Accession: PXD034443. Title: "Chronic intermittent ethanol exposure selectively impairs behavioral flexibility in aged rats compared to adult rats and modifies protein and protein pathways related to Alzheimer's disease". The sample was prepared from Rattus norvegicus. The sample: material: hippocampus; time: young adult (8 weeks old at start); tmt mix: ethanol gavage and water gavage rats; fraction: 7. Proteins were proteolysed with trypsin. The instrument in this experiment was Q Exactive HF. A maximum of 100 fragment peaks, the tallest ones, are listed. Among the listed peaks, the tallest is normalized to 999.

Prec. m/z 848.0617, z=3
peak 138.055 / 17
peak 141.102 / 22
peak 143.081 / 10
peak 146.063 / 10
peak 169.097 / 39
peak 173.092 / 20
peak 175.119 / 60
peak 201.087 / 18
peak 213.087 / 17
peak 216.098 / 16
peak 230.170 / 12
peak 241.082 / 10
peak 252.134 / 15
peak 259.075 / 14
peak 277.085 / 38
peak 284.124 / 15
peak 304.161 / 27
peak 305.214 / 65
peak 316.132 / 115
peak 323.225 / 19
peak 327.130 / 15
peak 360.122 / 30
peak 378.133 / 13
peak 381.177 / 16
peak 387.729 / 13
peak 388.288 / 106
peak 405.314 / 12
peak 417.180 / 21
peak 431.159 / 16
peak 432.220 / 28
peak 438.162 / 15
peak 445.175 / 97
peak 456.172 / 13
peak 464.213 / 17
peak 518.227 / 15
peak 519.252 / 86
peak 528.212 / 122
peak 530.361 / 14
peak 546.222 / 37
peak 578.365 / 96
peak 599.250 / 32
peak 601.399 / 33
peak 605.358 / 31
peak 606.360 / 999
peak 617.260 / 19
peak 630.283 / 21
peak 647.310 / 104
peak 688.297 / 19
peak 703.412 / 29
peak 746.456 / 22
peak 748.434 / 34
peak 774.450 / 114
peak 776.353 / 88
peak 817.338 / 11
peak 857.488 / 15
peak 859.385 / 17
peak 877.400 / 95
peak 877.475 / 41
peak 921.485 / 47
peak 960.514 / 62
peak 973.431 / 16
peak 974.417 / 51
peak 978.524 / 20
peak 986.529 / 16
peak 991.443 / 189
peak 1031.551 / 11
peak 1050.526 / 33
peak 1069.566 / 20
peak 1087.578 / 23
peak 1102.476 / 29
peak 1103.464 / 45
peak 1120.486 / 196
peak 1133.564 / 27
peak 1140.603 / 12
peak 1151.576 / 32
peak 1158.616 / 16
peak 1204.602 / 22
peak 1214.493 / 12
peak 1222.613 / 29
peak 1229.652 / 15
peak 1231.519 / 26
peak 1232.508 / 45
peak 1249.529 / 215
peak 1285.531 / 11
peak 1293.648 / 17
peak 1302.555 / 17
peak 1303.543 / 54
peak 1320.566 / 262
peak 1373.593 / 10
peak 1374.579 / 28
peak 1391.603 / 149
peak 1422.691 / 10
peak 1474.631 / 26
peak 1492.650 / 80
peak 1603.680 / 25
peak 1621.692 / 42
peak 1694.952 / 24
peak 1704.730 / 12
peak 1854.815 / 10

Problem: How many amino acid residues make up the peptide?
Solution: Its length is 19 residues.

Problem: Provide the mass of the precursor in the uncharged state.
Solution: Result 2541.163 Da; calc: (m/z − 1.00728) × 3.

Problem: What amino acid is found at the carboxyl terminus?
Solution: Residue: arginine (R).

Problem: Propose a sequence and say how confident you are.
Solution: [Acetyl]-MK[TMTpro]PAM[Oxidation]ETAAEENTEQSQER (near certain)

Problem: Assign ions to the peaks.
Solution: b2 at 606.360, y11 at 1320.566, y10 at 1249.529, y9 at 1120.486, y8 at 991.443, y12 at 1391.603, internal PAM[Oxidation] at 316.132, b4 at 774.450, y5 at 647.310, internal PAM[Oxidation]E at 445.175, a2 at 578.365, y7 at 877.400, y6 at 776.353, y4 at 519.252, y13 at 1492.650, whole tag at 305.214, y1 at 175.119, y11-17 at 1303.543, y8-17 at 974.417, b5 at 921.485, y10-17 at 1232.508, y9-17 at 1103.464, y14 at 1621.692, internal PA at 169.097, internal M[Oxidation]E at 277.085, internal PAM[Oxidation]ET at 546.222, internal K[TMTpro]PAM[Oxidation] at 748.434, internal K[TMTpro]PA at 601.399, b6 at 1050.526, b7 at 1151.576, internal M[Oxidation]ET-18 at 360.122, b3 at 703.412, b8 at 1222.613, y9-18 at 1102.476, y12-17 at 1374.579, y3 at 432.220, b7-18 at 1133.564, y2 at 304.161, y10-18 at 1231.519, y13-18 at 1474.631, y14-18 at 1603.680, b7-64 at 1087.578, internal PA-28 at 141.102, a4 at 746.456, b8-18 at 1204.602, y5-17 at 630.283, internal TA at 173.092, internal PAM[Oxidation]ETA at 617.260, internal AE at 201.087, b9 at 1293.648, y11-18 at 1302.555, y7-18 at 859.385, b6-64 at 986.529, b8-64 at 1158.616, internal NT at 216.098, y8-18 at 973.431, b5-64 at 857.488, b9-64 at 1229.652, internal M[Oxidation]E-18 at 259.075, internal K[TMTpro]P at 530.361, internal M[Oxidation]ET at 378.133, b4^2 at 387.729, y15-64 at 1704.730, y12-18 at 1373.593, b10 at 1422.691, internal AA at 143.081, a1 at 146.063

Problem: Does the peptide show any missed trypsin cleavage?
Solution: Missed cleavages: none.

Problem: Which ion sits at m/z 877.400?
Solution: At m/z 877.400 the ion is y7, which denotes the last 7 residues (TEQSQER), charge 1+.

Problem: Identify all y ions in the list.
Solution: y1, y2, y3, y4, y5, y6, y7, y8, y9, y10, y11, y12, y13 and y14.

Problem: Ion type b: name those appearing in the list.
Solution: b2, b3, b4, b5, b6, b7, b8, b9 and b10.